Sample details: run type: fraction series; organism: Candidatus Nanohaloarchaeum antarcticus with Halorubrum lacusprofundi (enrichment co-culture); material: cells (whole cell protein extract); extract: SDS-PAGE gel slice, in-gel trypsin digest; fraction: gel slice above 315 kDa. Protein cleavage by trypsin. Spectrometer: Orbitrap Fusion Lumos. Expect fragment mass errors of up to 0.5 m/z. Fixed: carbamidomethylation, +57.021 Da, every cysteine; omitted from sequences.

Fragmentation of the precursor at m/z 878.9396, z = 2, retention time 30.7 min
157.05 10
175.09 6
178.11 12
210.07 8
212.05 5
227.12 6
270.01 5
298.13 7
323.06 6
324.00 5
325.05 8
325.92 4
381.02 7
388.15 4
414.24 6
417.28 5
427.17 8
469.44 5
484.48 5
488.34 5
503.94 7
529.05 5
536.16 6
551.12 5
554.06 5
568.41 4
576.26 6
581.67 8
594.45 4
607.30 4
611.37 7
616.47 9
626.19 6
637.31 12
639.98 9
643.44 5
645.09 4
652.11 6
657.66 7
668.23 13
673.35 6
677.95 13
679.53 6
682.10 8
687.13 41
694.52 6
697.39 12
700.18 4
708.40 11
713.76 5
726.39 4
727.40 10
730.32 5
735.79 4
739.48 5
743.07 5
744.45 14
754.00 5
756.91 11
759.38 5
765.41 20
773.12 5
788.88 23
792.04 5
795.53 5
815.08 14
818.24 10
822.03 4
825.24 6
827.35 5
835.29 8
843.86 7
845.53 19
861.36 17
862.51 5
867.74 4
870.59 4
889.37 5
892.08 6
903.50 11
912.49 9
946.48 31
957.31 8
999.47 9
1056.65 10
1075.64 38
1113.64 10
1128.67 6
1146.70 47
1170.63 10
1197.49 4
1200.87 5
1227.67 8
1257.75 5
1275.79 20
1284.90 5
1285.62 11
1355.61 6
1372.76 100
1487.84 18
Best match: GVLDPEAETTQQALER [99%]
Modified residues: none | Elemental formula: C73H121N21O29 | Precursor error: +0.4 ppm | Share of listed intensity explained: 43% | Cleavages seen: 13 of 15 | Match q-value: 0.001 | Measured neutral mass: 1755.865 Da | Order not shown by the fragments: G1-V2, L14-E15
Peak annotations: {"1372.76": "y12", "1146.70": "y10", "687.13": "y12(2+)", "1075.64": "y9", "946.48": "y8", "1275.79": "y11", "845.53": "y7", "1487.84": "y13", "744.45": "y6", "677.95": "y12-18(2+)", "727.40": "y6-17", "157.05": "b2", "1113.64": "a11", "616.47": "y5", "912.49": "b9", "611.37": "b6", "1128.67": "y10-18", "175.09": "y1", "488.34": "y4", "417.28": "y3", "1257.75": "y11-18", "726.39": "y6-18"}